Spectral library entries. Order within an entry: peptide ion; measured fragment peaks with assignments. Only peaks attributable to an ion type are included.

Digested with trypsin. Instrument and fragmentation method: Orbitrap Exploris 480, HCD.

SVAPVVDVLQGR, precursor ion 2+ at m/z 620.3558
258.146 -> I=16 <b(3)>
268.167 -> I=12 <internal-VAP>
296.196 -> I=10 <internal-PVV>
343.175 -> I=2 <y(3)-NH3>
355.197 -> I=4 <b(4)>
360.201 -> I=9 <y(3)>
367.236 -> I=3 <internal-VAPV>
411.228 -> I=13 <internal-PVVD>
436.260 -> I=3 <b(5)-H2O>
454.267 -> I=3 <b(5)>
473.283 -> I=17 <y(4)>
483.280 -> I=2 <y(9)-NH3(2+)>
491.788 -> I=80 <y(9)(2+)>
510.290 -> I=5 <internal-PVVDV>
527.306 -> I=22 <y(10)(2+)>
572.353 -> I=23 <y(5)>
687.379 -> I=60 <y(6)>
786.448 -> I=100 <y(7)>
885.516 -> I=31 <y(8)>
965.551 -> I=2 <y(9)-NH3>
982.569 -> I=90 <y(9)>
1053.606 -> I=25 <y(10)>
Reliability: very high, 99%

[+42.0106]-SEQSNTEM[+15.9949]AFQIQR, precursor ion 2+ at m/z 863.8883
258.109 -> I=40 <internal-EQ>
303.176 -> I=98 <y(2)>
369.143 -> I=15 <b(3)-H2O>
387.153 -> I=38 <b(3)>
416.262 -> I=100 <y(3)>
456.175 -> I=20 <b(4)-H2O>
474.184 -> I=24 <b(4)>
544.320 -> I=100 <y(4)>
671.263 -> I=31 <b(6)-H2O>
689.269 -> I=40 <b(6)>
691.392 -> I=76 <y(5)>
725.840 -> I=13 <y(12)-H2O(2+)>
762.427 -> I=83 <y(6)>
845.460 -> I=25 <y(7)-CH4SO>
909.462 -> I=78 <y(7)>
965.351 -> I=15 <b(8)>
974.505 -> I=21 <y(8)-CH4SO>
1038.499 -> I=61 <y(8)>
1139.543 -> I=69 <y(9)>
1189.598 -> I=27 <y(10)-CH4SO>
1236.566 -> I=21 <y(10)-NH3>
1253.591 -> I=62 <y(10)>
1276.632 -> I=25 <y(11)-CH4SO>
1323.616 -> I=28 <y(11)-NH3>
1340.612 -> I=71 <y(11)>
Reliability: very high, 99%

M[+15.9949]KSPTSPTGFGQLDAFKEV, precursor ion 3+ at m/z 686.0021
276.137 -> I=58 <b(2)>
276.171 -> I=42 <internal-FK>
363.169 -> I=46 <b(3)>
375.224 -> I=83 <y(3)>
405.215 -> I=21 <internal-FKE>
423.705 -> I=17 <b(8)(2+)>
443.212 -> I=32 <b(9)-H2O(2+)>
462.237 -> I=18 <internal-DAFK>
476.247 -> I=18 <internal-AFKE>
522.290 -> I=41 <y(4)>
561.272 -> I=40 <b(5)>
593.332 -> I=43 <y(5)>
618.286 -> I=35 <b(12)(2+)>
630.293 -> I=47 <b(6)-H2O>
648.301 -> I=100 <b(6)>
680.339 -> I=24 <precursor-NH3(3+)>
704.860 -> I=24 <y(13)(2+)>
705.361 -> I=41 <y(13)(2+) iso1>
708.355 -> I=99 <y(6)>
821.437 -> I=73 <y(7)>
832.406 -> I=18 <b(16)-H2O(2+)>
839.427 -> I=20 <b(9)-CH4SO>
846.395 -> I=31 <b(8)>
903.423 -> I=62 <b(9)>
932.481 -> I=22 <y(8)-NH3>
986.492 -> I=21 <b(10)-CH4SO>
1006.517 -> I=90 <y(9)>
1050.500 -> I=19 <b(10)>
1153.590 -> I=22 <y(10)>
1210.612 -> I=40 <y(11)>
1235.565 -> I=18 <b(12)>
1311.649 -> I=18 <y(12)>
Reliability: high, 90%

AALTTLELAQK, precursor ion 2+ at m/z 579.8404
256.166 -> I=22 <b(3)>
257.163 -> I=8 <y(2)-H2O>
258.142 -> I=11 <y(2)-NH3>
275.172 -> I=12 <y(2)>
314.173 -> I=5 <internal-ELA>
339.205 -> I=8 <b(4)-H2O>
344.182 -> I=5 <internal-TLE>
346.209 -> I=24 <y(3)>
357.216 -> I=15 <b(4)>
392.733 -> I=4 <y(7)-H2O(2+)>
440.252 -> I=10 <b(5)-H2O>
443.257 -> I=4 <y(8)-H2O(2+)>
445.230 -> I=4 <internal-TTLE>
459.293 -> I=22 <y(4)>
499.798 -> I=13 <y(9)-H2O(2+)>
535.320 -> I=9 <y(10)-H2O(2+)>
570.326 -> I=5 <y(5)-H2O>
570.837 -> I=11 <precursor-H2O(2+)>
571.327 -> I=9 <precursor-NH3(2+)>
588.335 -> I=33 <y(5)>
701.420 -> I=42 <y(6)>
802.468 -> I=78 <y(7)>
885.501 -> I=6 <y(8)-H2O>
903.515 -> I=100 <y(8)>
998.589 -> I=5 <y(9)-H2O>
1016.600 -> I=24 <y(9)>
1087.642 -> I=4 <y(10)>
Reliability: very high, 99%